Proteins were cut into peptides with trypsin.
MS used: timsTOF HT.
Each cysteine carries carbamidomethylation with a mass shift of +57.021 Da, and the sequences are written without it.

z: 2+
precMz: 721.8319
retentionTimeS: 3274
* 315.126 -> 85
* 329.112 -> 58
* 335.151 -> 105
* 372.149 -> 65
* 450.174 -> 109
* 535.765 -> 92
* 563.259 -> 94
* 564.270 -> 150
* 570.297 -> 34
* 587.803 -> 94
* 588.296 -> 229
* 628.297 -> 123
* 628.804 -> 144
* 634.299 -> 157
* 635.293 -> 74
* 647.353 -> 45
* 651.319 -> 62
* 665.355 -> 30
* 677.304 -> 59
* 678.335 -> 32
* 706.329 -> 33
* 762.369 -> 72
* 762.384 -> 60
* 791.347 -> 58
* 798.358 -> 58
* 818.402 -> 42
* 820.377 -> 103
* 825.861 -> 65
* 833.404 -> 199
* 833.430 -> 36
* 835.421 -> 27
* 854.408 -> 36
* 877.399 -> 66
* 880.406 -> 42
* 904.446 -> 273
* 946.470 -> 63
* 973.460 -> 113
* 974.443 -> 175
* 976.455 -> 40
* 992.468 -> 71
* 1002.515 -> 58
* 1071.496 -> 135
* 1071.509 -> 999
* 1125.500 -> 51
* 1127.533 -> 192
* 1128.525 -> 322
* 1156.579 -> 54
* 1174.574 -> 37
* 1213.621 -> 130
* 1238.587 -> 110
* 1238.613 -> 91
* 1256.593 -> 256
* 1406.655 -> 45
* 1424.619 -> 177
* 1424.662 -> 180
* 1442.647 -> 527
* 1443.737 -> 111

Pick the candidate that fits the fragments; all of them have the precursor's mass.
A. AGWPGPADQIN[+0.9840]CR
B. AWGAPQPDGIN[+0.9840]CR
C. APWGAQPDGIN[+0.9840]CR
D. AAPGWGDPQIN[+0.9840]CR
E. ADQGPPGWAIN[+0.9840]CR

Selected: E, ADQGPPGWAIN[+0.9840]CR.

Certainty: firm
Fragment matches: 1071.509 is y9, 1442.647 is parent, 1128.525 is y10, 1256.593 is y11, 974.443 is y8, 634.299 is y5, 628.804 is y11^2, 450.174 is y3, 335.151 is y2, 820.377 is y6, 563.259 is y4, 315.126 is b3, 877.399 is y7, 372.149 is b4, 677.304 is y12-18^2, 791.347 is b8-18, 880.406 is b9, 976.455 is b10-17